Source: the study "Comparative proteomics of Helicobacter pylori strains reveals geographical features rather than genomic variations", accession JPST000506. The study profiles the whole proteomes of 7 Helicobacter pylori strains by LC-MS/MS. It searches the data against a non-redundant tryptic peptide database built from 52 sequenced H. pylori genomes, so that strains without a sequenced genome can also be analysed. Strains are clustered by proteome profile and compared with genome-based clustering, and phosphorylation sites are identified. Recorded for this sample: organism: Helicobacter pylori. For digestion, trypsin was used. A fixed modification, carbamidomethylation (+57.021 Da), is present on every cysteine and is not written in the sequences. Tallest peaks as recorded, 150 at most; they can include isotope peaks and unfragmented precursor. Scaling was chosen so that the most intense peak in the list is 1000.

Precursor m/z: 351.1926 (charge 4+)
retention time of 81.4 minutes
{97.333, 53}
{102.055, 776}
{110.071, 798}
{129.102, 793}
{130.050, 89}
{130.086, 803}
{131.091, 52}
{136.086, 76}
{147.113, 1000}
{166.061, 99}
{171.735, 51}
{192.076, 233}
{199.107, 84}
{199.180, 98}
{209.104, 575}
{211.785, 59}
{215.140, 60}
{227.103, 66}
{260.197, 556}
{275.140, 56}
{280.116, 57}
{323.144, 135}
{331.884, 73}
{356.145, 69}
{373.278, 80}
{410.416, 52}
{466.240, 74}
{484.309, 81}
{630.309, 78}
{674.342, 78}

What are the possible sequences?
AHNIHTPEELLK
Certainty: 0.99
Also possible: n/a

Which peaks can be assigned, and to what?
y1 at 147.113 | y1-17 at 130.086 | immonium H at 110.071 | y1-18 at 129.102 | immonium E at 102.055 | b2 at 209.104 | y2 at 260.197 | b3 at 323.144 | internal-TP at 199.107 | y4-18 at 484.309 | y3 at 373.278 | b6 at 674.342 | internal-NIHT at 466.240 | internal-PEE at 356.145 | internal-PE at 227.103 | y1-17+i at 131.091

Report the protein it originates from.
Elongation factor Ts (tsf, A0ABD4B6P7, Helicobacter pylori), residues 104 to 115.

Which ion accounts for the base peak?
What appears at m/z 147.113 is y1, namely the last residue (K), charge 1+.

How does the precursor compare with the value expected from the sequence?
The m/z should be 351.1926 in theory, so the error is +0.1 ppm.